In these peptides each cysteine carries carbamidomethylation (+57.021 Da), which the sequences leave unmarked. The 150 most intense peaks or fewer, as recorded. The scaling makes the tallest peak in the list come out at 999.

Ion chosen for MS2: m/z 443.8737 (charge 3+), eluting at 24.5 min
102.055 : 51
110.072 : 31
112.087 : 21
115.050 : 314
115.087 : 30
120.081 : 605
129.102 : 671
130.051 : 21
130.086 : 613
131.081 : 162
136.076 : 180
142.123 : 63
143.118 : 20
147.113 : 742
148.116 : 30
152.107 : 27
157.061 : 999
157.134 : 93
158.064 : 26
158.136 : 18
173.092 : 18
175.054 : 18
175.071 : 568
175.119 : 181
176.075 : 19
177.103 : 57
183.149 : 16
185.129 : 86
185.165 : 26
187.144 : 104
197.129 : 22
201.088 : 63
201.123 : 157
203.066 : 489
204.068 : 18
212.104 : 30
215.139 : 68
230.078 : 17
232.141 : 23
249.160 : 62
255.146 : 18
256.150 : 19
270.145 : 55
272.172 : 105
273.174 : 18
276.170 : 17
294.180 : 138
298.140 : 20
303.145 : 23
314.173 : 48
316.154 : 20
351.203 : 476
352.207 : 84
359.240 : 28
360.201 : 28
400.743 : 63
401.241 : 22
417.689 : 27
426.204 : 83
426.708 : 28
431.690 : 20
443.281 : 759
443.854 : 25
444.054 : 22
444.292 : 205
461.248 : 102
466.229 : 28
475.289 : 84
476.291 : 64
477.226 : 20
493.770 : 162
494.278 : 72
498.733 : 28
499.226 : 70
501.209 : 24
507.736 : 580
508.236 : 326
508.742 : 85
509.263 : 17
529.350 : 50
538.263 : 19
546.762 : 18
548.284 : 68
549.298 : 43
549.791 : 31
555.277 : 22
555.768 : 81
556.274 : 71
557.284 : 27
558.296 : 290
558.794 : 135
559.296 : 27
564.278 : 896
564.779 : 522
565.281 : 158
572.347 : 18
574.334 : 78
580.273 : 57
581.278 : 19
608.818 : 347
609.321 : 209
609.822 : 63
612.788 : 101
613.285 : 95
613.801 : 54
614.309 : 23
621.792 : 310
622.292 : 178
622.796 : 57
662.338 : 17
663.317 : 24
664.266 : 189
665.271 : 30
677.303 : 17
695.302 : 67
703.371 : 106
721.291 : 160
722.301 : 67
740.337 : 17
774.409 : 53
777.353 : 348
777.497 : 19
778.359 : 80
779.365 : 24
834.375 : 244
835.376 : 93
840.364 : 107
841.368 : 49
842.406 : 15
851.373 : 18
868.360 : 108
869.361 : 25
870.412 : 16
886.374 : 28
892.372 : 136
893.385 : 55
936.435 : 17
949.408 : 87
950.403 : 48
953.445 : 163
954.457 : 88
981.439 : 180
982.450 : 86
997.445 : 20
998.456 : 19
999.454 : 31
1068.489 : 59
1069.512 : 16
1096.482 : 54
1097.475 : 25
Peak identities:
y1 +K 147.113
y2 +F 294.180
y3 +G 351.203
y4 +D 466.229
y5 +N 580.273
y6 +D 695.302
y7(2+) +R 426.204
y8(2+) +Y 507.736
y9(2+) +L 564.278
y10(2+) +D 621.792
b2 +SD 203.066
b3 +L 316.154
y1-H2O 129.102
y1-NH3 130.086
y2-H2O 276.170
y7-NH3 834.375
y7-NH3(2+) 417.689
y8-NH3 997.445
y8-H2O(2+) 498.733
y8-NH3(2+) 499.226
y9-H2O(2+) 555.277
y9-NH3(2+) 555.768
y10-H2O(2+) 612.788
b3-H2O 298.140
a2 175.071
DN internal 230.078
RDND internal 501.209
DLYR internal 548.284
R-NH3 immonium 112.087
F immonium 120.081
Y immonium 136.076
y1 isotope 148.116
a2 isotope 176.075
b2 isotope 204.068
y3 isotope 352.207
y7(2+) isotope 426.708
y8(2+) isotope 508.236
y8(2+) 2nd isotope 508.742
y9-NH3(2+) isotope 556.274
y9(2+) isotope 564.779
y9(2+) 2nd isotope 565.281
y5 isotope 581.278
y10-H2O(2+) isotope 613.285
y10(2+) isotope 622.292
y10(2+) 2nd isotope 622.796
y7-NH3 isotope 835.376
y8-NH3 isotope 998.456
Putative peptide: SDLYRDNDGFK
Posterior probability: 99%
Modified residues: none
Chemical formula: C57H84N16O21
Calculated monoisotopic mass: 1328.5997 Da
Intensity explained: 51%
Backbone bonds with an ion: 10 of 10
Protein: Glutathionylspermidine synthase pre-ATP-grasp-like domain-containing protein (FRAAL4656, Q0RGT8)
Position in protein: 124-134
Residues whose order the peaks leave open: none

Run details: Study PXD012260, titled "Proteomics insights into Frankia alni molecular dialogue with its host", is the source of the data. The sample was obtained from Frankia alni ACN14a. Conditions of this sample: strain: ACN14a. Peptides were generated by digestion with trypsin. MS/MS acquired on Q Exactive.